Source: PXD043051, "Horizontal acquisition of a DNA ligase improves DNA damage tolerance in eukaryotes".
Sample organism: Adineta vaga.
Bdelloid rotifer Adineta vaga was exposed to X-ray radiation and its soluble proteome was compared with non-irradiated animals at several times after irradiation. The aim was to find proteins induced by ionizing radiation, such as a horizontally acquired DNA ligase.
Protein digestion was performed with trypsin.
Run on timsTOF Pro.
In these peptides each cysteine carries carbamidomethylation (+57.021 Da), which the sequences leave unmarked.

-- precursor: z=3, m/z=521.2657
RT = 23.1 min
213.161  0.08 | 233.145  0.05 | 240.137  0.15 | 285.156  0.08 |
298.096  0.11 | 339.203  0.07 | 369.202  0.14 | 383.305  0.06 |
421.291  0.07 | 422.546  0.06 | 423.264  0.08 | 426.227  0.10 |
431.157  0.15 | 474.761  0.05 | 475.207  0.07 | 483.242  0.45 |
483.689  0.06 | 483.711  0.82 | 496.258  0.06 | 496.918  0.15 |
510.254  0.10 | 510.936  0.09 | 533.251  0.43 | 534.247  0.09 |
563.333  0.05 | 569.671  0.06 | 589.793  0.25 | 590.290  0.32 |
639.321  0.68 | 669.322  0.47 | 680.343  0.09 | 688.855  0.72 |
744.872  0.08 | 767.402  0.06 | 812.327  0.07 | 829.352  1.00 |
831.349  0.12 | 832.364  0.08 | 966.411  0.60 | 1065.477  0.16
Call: GQVVLVHCWGGHGR, probability 0.99
Formula: C68H104N24O17S
Theoretical neutral mass: 1560.7732 Da
Error: +1.3 ppm
Matched intensity: 80%
Backbone bonds with an ion: 10 of 13
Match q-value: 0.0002
Order taken from the database: G1-Q2, H12-R14
What each peak is: internal VL 213.161, b3 285.156, internal HC 298.096, y3 369.202, y4 426.227, y5 483.242, y8++ 483.711, internal LVHC 510.254, y9++ 533.251, y10++ 589.793, y10++ M+1 590.290, y11++ 639.321, y6 669.322, y12-NH3++ 680.343, y12++ 688.855, y7-NH3 812.327, y7 829.352, y8 966.411, y9 1065.477